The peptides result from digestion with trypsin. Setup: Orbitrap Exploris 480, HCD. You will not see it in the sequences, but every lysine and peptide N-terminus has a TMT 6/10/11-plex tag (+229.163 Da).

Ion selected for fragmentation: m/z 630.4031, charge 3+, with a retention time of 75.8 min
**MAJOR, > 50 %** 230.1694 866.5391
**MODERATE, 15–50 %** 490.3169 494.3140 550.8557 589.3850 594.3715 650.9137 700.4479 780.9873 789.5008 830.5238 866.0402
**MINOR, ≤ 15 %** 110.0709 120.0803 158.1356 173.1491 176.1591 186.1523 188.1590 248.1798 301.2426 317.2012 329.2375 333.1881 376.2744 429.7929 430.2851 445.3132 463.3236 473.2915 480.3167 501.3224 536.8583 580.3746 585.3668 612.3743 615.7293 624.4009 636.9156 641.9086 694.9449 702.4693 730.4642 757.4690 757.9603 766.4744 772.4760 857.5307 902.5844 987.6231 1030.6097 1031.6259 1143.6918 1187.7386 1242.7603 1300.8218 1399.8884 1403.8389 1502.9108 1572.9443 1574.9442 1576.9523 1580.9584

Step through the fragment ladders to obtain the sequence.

Precursor m/z 630.4031, charge 3+, neutral mass 1888.187 Da.

The y-ion series, read from the C-terminus, with a start of 19.018 (water plus a proton):
y1 376.2744: +357.2566 = K(+229.16)
y2 490.3169: +114.0425 = N
y3 589.3850: +99.0681 = V
y4 702.4693: +113.0843 = L/I
y5 789.5008: +87.0315 = S
y6 902.5844: +113.0836 = L/I
y7 1031.6259: +129.0415 = E
Step from the final y ion to the whole peptide (MH+): 857.57 = unidentified residues

b ladder, read from the N-terminal end, beginning with a proton (1.007):
b1 329.2375: +328.2302 = V with the terminal +229.16
b2 430.2851: +101.0476 = T
b3 501.3224: +71.0373 = A
b5 987.6231: +486.3007 = a gap, perhaps E + K(+229.16)
b7 1187.7386: +200.1155 = a gap, perhaps L/I + S, or T + V
b8 1300.8218: +113.0832 = L/I
b9 1399.8884: +99.0666 = V
MH+ minus water minus the last b ion: 471.30 = a gap, perhaps K(+229.16) + N

b 501.3224 plus y 1031.6259 differs from the neutral mass plus two protons by 357.25 = K(+229.16)

VTAKELSLVNK, calculated mass 1888.197 Da, is the peptide that was matched. Caveat: nothing in these steps tells L from I.

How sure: 0.99
Fragment ions: 230.1694 intact tag, 594.3715 b7 2+, 780.9873 y10 2+, 494.3140 b5 2+, 490.3169 y2, 650.9137 b8 2+, 789.5008 y5, 700.4479 b9 2+, 550.8557 b6 2+, 589.3850 y3, 329.2375 b1, 301.2426 a1, 376.2744 y1, 902.5844 y6, 702.4693 y4, 757.4690 b10 2+, 624.4009 parent-H2O 3+, 730.4642 y9 2+, 1031.6259 y7, 694.9449 y8 2+, 429.7929 b4 2+, 641.9086 b8-H2O 2+, 430.2851 b2, 1300.8218 b8, 501.3224 b3, 585.3668 b7-H2O 2+, 1399.8884 b9, 1187.7386 b7, 987.6231 b5, 473.2915 y2-NH3, 772.4760 y5-NH3